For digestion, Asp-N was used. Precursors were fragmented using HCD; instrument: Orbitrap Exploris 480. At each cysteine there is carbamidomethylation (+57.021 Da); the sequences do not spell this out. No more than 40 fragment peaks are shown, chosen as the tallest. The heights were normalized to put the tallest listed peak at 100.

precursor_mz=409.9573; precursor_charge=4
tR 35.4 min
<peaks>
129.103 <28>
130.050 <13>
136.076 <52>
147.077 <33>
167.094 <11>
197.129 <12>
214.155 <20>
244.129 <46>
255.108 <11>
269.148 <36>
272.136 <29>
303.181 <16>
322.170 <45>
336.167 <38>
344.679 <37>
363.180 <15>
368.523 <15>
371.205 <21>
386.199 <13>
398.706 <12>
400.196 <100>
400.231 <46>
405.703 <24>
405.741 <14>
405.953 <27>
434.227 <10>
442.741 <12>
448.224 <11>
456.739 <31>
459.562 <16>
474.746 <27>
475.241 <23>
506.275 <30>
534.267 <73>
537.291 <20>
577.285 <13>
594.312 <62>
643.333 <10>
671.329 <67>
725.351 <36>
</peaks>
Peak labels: 130.050 y1-NH3 | 136.076 immonium Y | 147.077 y1 | 244.129 y2 | 255.108 b2-NH3 | 269.148 y4++ | 272.136 b2 | 336.167 b5++ | 363.180 y6++ | 368.523 y9+++ | 371.205 b3 | 400.196 b6++ | 400.231 y3 | 405.703 parent-NH3++++ | 405.953 parent-NH3++++ isotope | 448.224 b7-NH3++ | 456.739 b7++ | 475.241 y8-NH3++ | 506.275 a4 | 534.267 b4 | 537.291 y4 | 577.285 y5-NH3 | 594.312 y5 | 643.333 a5 | 671.329 b5 | 725.351 y6
Proposed peptide: DRVYHQLMGHRPQ
Estimated probability: 99%
Modifications: none; Calculated monoisotopic mass: 1635.8052 Da; Precursor mass error: -3.1 ppm; Share of listed intensity explained: 76%; Bond coverage: 11 of 12; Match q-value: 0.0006; Observed mass: 1635.800 Da